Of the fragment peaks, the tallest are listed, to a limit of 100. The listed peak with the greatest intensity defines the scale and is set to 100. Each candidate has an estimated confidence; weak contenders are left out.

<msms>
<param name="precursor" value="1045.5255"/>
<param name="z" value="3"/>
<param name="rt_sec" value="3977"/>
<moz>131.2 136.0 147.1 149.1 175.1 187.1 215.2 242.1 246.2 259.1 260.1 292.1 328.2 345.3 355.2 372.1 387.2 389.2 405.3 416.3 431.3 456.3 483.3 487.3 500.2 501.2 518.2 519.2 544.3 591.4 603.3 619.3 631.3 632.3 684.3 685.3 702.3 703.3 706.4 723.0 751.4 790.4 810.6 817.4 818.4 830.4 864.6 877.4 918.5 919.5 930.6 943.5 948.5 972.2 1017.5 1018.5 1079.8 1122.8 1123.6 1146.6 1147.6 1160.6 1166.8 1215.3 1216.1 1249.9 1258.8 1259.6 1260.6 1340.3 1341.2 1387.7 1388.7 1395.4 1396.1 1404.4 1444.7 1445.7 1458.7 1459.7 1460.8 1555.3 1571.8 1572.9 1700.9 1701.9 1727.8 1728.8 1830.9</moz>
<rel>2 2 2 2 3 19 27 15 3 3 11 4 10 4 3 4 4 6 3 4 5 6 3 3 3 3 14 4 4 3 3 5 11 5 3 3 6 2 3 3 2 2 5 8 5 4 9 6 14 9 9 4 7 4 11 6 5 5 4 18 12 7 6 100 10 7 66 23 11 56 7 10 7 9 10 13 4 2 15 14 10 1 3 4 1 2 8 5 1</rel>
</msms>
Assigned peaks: y1 = 175.1, y2 = 246.2, y4 = 431.3, y6 2+ = 345.3, y7 = 790.4, y8 = 877.4, y9 = 948.5, y11 = 1160.6, y13 = 1444.7, y13 2+ = 723.0, y15 = 1727.8, y15 2+ = 864.6, y17 2+ = 972.2, y19 2+ = 1079.8, y21 2+ = 1166.8, y22 2+ = 1215.3, y23 2+ = 1258.8, y24 2+ = 1340.3, y25 2+ = 1404.4, b2 = 215.2, b3 = 328.2, b4 = 456.3, b5 = 619.3, b6 = 706.4, y25-H2O 2+ = 1395.4, a2 = 187.1, a5 = 591.4, y25-H2O 3+ or y9-H2O = 930.6, Imm-Y = 136.0, y13 isotope = 1445.7, y15 isotope = 1728.8
Candidates:
* TLLQYSPSSTNSQPWHFIVASTEEGKAR: firm, 99%
Modifications: none
Chemical formula: C139H212N38O45
Calculated monoisotopic mass: 3133.5469 Da
Precursor error: +2.5 ppm
Intensity explained: 53%
Bond coverage: 18 of 27
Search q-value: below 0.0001
Measured neutral mass: 3133.555 Da
Order not fixed by the main ion series: T1-L2, T10-N11, S12-Q13, P14-W15, H16-F17, I18-V19, G25-K26

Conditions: Digestion protease: trypsin. The peptide ions were fragmented by HCD; the mass spectrometer was Orbitrap Fusion. Fragment tolerance: 0.5 m/z.